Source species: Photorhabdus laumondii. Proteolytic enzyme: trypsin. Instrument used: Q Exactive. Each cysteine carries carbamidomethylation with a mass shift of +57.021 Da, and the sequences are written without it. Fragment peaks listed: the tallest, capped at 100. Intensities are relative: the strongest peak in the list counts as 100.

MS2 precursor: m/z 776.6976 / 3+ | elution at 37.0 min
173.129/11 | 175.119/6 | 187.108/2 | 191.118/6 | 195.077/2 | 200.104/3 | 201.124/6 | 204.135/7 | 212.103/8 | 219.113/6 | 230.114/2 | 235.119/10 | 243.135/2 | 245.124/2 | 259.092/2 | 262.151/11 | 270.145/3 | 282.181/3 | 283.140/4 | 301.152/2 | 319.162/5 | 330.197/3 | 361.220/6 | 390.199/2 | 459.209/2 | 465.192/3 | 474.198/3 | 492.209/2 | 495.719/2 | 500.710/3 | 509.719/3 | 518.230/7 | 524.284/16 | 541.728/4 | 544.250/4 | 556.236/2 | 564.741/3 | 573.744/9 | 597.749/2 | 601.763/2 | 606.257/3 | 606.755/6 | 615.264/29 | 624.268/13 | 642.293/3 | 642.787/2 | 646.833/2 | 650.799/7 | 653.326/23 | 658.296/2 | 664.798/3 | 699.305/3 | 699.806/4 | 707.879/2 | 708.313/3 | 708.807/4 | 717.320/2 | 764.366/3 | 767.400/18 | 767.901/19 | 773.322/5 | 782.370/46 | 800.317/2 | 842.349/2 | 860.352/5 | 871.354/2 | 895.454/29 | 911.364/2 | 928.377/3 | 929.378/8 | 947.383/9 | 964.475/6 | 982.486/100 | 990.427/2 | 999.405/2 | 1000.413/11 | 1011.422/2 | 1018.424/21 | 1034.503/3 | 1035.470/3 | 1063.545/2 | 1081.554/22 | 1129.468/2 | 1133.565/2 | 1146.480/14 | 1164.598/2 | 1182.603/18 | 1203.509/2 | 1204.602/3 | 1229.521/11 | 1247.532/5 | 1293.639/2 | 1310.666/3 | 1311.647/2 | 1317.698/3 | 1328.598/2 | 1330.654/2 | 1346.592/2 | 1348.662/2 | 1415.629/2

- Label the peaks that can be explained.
  y1 +R (175.119), y2 +S (262.151), y3 +V (361.220), y4 +Y (524.284), y5 +E (653.326), y6 +E (782.370), y7 +L (895.454), y8 +S (982.486), y9 +V (1081.554), y10 +T (1182.603), y11 +Q (1310.666), b2 +FA (219.113), b5 +STH (544.250), b6 +N (658.296), b7 +D (773.322), b8 +S (860.352), b9 +S (947.383), b9 2+ (474.198), b10 +A (1018.424), b10 2+ (509.719), b11 +Q (1146.480), b11 2+ (573.744), b12 +T (1247.532), b12 2+ (624.268), b13 +V (1346.592), b14 2+ +S (717.320), y2-NH3 (245.124), y6-H2O (764.366), y8-H2O (964.475), y9-H2O (1063.545), y10-H2O (1164.598), y11-NH3 (1293.639), y11-H2O 2+ (646.833), b8-H2O (842.349), b9-H2O (929.378), b9-H2O 2+ (465.192), b10-H2O (1000.413), b10-H2O 2+ (500.710), b11-H2O 2+ (564.741), b12-H2O (1229.521), b12-H2O 2+ (615.264), b13-H2O (1328.598), b13-H2O 2+ (664.798), b14-H2O (1415.629), b14-H2O 2+ (708.313), b14-NH3 2+ (708.807), a2 (191.118), a10 (990.427), internal-TV-CO (173.129), internal-VS (187.108), internal-AQ (200.104), internal-TV (201.124), internal-QT-H2O (212.103), internal-QT (230.114), internal-LE (243.135), internal-EE (259.092), internal-AQT-H2O (283.140), internal-AQT (301.152), internal-SLEE (459.209)

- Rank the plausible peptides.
  - FASTHNDSSAQTVSLEEYVSR, 99%

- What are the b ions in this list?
  b2, b5, b6, b7, b8, b9, b10, b11, b12, b13 and b14.

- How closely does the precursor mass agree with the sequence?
  Calc. m/z 776.6961, error +1.9 ppm.